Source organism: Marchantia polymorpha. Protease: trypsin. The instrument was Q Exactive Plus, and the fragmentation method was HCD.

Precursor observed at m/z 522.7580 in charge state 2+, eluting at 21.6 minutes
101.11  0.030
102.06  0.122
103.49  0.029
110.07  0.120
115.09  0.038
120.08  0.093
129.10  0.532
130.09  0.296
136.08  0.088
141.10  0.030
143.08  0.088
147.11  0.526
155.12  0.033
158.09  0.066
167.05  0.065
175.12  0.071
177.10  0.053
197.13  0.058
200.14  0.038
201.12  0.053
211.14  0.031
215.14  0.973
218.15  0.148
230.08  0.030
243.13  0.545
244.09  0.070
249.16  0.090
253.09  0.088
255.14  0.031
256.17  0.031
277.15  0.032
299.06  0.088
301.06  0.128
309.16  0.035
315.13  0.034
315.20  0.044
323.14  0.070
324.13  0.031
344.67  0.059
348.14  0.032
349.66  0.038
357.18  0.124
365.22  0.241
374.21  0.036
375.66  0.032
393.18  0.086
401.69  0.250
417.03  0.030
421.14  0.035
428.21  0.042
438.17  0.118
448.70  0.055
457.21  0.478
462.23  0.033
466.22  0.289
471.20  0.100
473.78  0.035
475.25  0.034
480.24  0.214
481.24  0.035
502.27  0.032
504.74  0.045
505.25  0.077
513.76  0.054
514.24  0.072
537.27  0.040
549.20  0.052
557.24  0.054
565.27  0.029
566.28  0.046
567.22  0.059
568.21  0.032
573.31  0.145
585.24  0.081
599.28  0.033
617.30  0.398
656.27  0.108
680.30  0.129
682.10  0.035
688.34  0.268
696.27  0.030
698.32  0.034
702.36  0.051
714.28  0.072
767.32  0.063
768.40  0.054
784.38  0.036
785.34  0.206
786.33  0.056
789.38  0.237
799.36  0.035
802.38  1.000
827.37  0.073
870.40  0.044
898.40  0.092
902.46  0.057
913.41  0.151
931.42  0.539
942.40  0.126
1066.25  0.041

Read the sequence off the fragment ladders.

A neutral mass of 1043.501 Da follows from the precursor at m/z 522.7580 with charge 2+.

Beginning at water plus a proton (19.018), read the y ions from the C-terminus:
y1 147.11: +128.09 = K
y2 218.15: +71.04 = A
y3 365.22: +147.07 = F
y4 480.24: +115.02 = D
y5 617.30: +137.06 = H
y6 688.34: +71.04 = A
y7 802.38: +114.04 = N
y8 931.42: +129.04 = E
Whole peptide (MH+) minus the last y ion: 113.09 = L/I

From a start of one proton (1.007), the b ions read from the N-terminal end:
b2 243.13: +242.12 = a gap that could be E + L/I, or K + N
b3 357.18: +114.05 = N
b4 428.21: +71.03 = A
b5 565.27: +137.06 = H
b6 680.30: +115.03 = D
b7 827.37: +147.07 = F
b8 898.40: +71.03 = A
Remainder from the last b ion to MH+ minus water: 128.10 = K

Match = IENAHDFAK, mass (calc.) = 1043.504 Da. The ladders do not distinguish L from I.

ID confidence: 99%
Fragment annotation:
147.11  y1
218.15  y2
365.22  y3
480.24  y4
617.30  y5
309.16  y5++
688.34  y6
344.67  y6++
802.38  y7
401.69  y7++
931.42  y8
466.22  y8++
243.13  b2
357.18  b3
428.21  b4
565.27  b5
680.30  b6
827.37  b7
898.40  b8
129.10  y1-H2O
130.09  y1-NH3
200.14  y2-H2O
201.12  y2-NH3
462.23  y4-H2O
784.38  y7-H2O
393.18  y7-NH3++
913.41  y8-H2O
457.21  y8-H2O++
215.14  a2
537.27  a5
513.76  prec-H2O++
514.24  prec-NH3++
244.09  int EN
253.09  int HD
315.13  int ENA
323.14  int NAH
324.13  int AHD
438.17  int NAHD
471.20  int AHDF
101.11  imm. K
102.06  imm. E
110.07  imm. H
120.08  imm. F